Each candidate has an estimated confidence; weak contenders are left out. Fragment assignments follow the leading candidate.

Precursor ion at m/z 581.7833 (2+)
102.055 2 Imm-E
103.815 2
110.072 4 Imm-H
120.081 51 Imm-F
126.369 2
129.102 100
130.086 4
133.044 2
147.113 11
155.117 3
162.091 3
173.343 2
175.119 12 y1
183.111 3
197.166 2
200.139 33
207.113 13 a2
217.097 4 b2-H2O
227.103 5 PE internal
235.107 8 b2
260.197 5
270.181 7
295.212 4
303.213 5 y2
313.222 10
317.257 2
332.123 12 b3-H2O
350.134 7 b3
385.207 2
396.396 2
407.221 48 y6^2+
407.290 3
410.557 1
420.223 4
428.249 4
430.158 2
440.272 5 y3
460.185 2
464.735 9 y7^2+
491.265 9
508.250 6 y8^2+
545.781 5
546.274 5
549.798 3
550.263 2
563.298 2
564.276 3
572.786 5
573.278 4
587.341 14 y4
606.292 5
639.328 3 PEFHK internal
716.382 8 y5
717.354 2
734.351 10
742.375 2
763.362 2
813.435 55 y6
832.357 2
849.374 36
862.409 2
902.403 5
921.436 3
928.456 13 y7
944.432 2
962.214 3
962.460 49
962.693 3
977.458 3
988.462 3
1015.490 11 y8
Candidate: FSDPEFHKR
Match confidence: very high, 99%
Mods: none; Calculated mass: 1161.5567 Da; Precursor mass error: -4.0 ppm; Intensity explained: 43%; Cleavages seen: 8 of 8; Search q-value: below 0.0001; Order not fixed by the main ion series: none

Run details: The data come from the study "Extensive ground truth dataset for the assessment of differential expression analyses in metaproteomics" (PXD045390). Protease for the digest: trypsin. Acquired on Orbitrap Exploris 480 with HCD.